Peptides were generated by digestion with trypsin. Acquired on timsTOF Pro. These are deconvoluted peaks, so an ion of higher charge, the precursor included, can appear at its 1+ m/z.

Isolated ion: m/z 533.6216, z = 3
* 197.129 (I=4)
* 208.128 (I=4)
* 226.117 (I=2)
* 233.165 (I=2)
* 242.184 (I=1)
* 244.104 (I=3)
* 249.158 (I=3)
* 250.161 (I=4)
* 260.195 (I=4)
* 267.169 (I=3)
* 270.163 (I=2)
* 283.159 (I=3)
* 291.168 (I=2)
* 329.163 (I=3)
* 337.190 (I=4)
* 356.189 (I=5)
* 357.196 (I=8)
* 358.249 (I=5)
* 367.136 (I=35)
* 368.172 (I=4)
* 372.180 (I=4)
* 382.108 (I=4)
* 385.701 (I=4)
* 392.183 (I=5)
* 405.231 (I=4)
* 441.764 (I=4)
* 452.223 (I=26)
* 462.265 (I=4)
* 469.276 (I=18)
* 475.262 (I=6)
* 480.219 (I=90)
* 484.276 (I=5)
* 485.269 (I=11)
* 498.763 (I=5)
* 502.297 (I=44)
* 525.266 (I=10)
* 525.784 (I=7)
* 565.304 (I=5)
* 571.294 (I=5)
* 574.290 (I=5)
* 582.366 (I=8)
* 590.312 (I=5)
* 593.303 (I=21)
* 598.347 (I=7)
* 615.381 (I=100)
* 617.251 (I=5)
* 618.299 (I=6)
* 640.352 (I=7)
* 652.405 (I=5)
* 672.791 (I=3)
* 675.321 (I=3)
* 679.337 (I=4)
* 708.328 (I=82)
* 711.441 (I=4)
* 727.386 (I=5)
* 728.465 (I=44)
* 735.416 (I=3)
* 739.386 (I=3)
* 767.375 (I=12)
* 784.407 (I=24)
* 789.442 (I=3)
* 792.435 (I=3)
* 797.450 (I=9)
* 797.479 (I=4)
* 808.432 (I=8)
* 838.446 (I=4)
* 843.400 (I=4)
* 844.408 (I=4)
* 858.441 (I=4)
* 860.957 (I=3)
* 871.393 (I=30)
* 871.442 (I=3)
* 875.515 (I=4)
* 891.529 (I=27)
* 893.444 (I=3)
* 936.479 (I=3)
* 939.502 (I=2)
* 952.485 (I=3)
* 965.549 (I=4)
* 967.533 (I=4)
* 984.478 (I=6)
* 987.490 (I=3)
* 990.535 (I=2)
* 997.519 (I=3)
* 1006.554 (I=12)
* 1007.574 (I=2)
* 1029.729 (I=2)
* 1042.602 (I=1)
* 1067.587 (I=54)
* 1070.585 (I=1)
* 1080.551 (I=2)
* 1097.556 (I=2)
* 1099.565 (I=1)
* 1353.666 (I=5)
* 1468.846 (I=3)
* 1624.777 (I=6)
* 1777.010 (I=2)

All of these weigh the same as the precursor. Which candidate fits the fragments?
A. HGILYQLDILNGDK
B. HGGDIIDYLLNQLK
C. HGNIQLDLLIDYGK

Answer: B (HGGDIIDYLLNQLK).

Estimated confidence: almost certain
Peak identities:
| m/z | ion |
|---|---|
| 260.195 | y2 |
| 502.297 | y4 |
| 615.381 | y5 |
| 728.465 | y6 |
| 891.529 | y7 |
| 1006.554 | y8 |
| 367.136 | b4 |
| 480.219 | b5 |
| 593.303 | b6 |
| 708.328 | b7 |
| 871.393 | b8 |
| 984.478 | b9 |
| 1097.556 | b10 |
| 242.184 | y2-H2O |
| 485.269 | y4-NH3 |
| 711.441 | y6-NH3 |
| 452.223 | a5 |
| 843.400 | a8 |
| 356.189 | int. LNQ |
| 392.183 | int. IDY |
| 469.276 | int. LLNQ |